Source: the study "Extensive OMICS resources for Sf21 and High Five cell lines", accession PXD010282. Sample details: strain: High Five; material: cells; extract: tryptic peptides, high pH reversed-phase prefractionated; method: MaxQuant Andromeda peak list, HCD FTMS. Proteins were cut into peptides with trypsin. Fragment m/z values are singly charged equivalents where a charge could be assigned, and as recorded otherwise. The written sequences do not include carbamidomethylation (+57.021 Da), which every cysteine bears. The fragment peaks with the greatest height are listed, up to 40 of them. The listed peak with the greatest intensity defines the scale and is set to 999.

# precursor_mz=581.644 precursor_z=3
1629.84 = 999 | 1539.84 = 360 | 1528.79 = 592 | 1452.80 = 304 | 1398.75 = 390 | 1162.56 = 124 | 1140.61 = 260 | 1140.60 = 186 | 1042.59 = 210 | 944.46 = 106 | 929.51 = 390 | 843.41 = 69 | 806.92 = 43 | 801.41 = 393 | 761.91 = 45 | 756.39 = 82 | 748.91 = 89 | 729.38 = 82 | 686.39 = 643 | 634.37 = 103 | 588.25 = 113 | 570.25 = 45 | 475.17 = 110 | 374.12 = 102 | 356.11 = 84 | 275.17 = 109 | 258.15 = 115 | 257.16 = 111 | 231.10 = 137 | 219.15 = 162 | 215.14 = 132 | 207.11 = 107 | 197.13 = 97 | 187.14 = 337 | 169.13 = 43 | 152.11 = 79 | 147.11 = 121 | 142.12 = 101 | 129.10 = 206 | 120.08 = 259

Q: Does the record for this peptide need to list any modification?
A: No modification to report.

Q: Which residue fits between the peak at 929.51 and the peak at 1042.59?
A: Observed 113.08, residue mass 113.08, matched to leucine or isoleucine (L/I).

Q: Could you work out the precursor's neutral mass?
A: It comes to 1741.910 Da, via (m/z − 1.00728) × 3.

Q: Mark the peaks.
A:
* 129.10 = y1-18
* 147.11 = y1
* 187.14 = a2
* 197.13 = b2-18
* 215.14 = b2
* 231.10 = internal TE
* 257.16 = y2-18
* 258.15 = y2-17
* 275.17 = y2
* 356.11 = internal EED-18
* 374.12 = internal EED
* 475.17 = internal TEED
* 588.25 = b5
* 686.39 = y6
* 801.41 = y7
* 929.51 = y8
* 1042.59 = y9
* 1528.79 = y13
* 1629.84 = y14

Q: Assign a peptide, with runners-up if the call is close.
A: LTEEDILKDPTNVQK
Estimated probability: 99%
Next best: nothing close

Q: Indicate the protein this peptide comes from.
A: Small integral membrane protein 12-A (LOC113498679, A0A7E5W1T7, Trichoplusia ni), residues 54 to 68.

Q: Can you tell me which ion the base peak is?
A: m/z 1629.84 is labelled y14, which refers to the last 14 residues (TEEDILKDPTNVQK), charge 1+.

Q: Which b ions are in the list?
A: b2 and b5.

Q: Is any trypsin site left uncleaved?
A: 1 left uncut: after K8.